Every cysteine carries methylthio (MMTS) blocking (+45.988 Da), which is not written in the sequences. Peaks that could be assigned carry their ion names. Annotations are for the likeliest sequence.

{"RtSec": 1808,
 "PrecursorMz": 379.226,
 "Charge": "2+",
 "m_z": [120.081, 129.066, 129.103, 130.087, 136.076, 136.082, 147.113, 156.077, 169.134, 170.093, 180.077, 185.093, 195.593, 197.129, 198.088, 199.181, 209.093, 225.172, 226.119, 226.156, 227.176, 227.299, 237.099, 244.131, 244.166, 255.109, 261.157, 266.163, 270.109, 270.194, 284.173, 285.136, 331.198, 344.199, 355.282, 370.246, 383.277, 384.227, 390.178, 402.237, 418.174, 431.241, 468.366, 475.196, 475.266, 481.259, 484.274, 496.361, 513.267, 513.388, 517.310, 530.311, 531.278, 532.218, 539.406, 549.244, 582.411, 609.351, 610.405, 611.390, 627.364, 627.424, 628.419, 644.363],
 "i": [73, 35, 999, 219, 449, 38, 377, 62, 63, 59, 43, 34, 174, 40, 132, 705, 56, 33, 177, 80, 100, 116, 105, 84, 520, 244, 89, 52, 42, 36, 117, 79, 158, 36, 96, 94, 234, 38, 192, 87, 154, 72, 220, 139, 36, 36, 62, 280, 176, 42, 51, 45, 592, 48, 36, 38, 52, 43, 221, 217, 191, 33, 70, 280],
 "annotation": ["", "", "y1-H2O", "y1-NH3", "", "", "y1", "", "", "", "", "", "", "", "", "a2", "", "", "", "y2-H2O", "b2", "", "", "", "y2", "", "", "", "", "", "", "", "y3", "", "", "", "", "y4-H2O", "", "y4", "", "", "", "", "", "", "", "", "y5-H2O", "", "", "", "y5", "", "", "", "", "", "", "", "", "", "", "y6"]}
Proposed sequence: LIEASPK 0.99
Measured neutral mass: 756.437 Da; Residues whose order the peaks leave open: none

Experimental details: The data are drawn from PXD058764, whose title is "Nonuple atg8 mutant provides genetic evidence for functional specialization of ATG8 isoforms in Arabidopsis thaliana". Taxon: Arabidopsis thaliana. Recorded for this sample: strain: Col-0; material: seedlings, 7-day-old; extract: streptavidin pull-down of biotinylated proteins, on-bead trypsin digest. Proteins were digested with trypsin. MS instrument: Orbitrap Exploris 480 | fragmentation: HCD.